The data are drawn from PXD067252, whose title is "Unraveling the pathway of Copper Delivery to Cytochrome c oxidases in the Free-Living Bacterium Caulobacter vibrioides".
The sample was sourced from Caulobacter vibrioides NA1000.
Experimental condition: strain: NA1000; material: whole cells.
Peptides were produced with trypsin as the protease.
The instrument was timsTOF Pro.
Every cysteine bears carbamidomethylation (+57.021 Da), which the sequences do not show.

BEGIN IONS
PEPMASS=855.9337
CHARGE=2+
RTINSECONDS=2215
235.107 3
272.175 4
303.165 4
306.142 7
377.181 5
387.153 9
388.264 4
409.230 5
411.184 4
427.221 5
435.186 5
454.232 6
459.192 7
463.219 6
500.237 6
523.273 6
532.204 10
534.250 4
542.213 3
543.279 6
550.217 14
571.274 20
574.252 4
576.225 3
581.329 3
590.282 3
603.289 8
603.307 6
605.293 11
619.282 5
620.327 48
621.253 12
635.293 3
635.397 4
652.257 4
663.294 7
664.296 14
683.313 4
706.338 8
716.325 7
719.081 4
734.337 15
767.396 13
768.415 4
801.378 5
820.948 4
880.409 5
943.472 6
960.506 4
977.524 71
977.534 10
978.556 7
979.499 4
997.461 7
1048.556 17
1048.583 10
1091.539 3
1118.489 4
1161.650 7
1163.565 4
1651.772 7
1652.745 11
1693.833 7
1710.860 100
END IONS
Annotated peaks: b2+ = 235.107, y2+ = 272.175, b3+ = 306.142, AAED internal = 387.153, y3+ = 409.230, b4+ = 435.186, y4+ = 523.273, b5-H2O+ = 532.204, b5+ = 550.217, y10++ = 581.329, y5-NH3+ = 603.307, y5+ = 620.327, b6+ = 663.294, a7+ = 706.338, b7-H2O+ = 716.325, b7+ = 734.337, y6+ = 767.396, y8-NH3+ = 960.506, y8+ = 977.534, y9+ = 1048.556, b10+ = 1091.539, y10+ = 1161.650, p+ = 1710.860
Putative IDs:
#1 YAAEDLAPLFPNHPR, probability 99%
Modified residues: none
Error: +0.2 ppm
Explained intensity: 50%
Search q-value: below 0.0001
Protein match: Triphosphate tunnel metalloenzyme family protein (CCNA_03637, A0A0H3CDM4)
Location: 422-436
Taxon: Caulobacter vibrioides
Precursor neutral mass: 1709.853 Da
Stretches of unproven order: Y1-A2, P8-L9, P14-R15